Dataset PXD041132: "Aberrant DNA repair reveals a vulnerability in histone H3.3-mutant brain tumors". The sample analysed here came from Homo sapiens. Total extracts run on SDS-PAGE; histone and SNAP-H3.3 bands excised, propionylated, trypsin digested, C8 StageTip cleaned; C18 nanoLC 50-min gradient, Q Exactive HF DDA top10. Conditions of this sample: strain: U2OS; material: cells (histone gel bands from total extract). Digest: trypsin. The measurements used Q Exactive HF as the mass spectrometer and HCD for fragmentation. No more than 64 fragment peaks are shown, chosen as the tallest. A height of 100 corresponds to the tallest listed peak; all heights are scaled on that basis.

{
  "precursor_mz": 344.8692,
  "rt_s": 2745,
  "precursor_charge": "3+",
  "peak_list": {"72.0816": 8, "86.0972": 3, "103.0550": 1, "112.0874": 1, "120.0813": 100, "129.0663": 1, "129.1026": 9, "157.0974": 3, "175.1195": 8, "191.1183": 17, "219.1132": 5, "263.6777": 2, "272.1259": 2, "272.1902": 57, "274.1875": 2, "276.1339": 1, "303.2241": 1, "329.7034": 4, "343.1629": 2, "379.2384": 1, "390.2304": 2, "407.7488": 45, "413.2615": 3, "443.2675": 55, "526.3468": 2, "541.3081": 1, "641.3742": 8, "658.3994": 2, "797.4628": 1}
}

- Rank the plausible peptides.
  FAGVDIRVR [very high]

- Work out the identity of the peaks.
  175.1195 (y1), 274.1875 (y2), 272.1902 (y4++), 658.3994 (y5), 329.7034 (y5++), 379.2384 (y6++), 407.7488 (y7++), 443.2675 (y8++), 219.1132 (b2), 276.1339 (b3), 413.2615 (y3-NH3), 526.3468 (y4-NH3), 263.6777 (y4-NH3++), 641.3742 (y5-NH3), 797.4628 (y7-NH3), 191.1183 (a2), 129.0663 (internal AG), 129.1026 (internal GV-CO), 157.0974 (internal GV), 272.1259 (internal GVD), 343.1629 (internal AGVD), 72.0816 (V immonium), 86.0972 (L/I immonium), 112.0874 (R-NH3 immonium), 120.0813 (F immonium)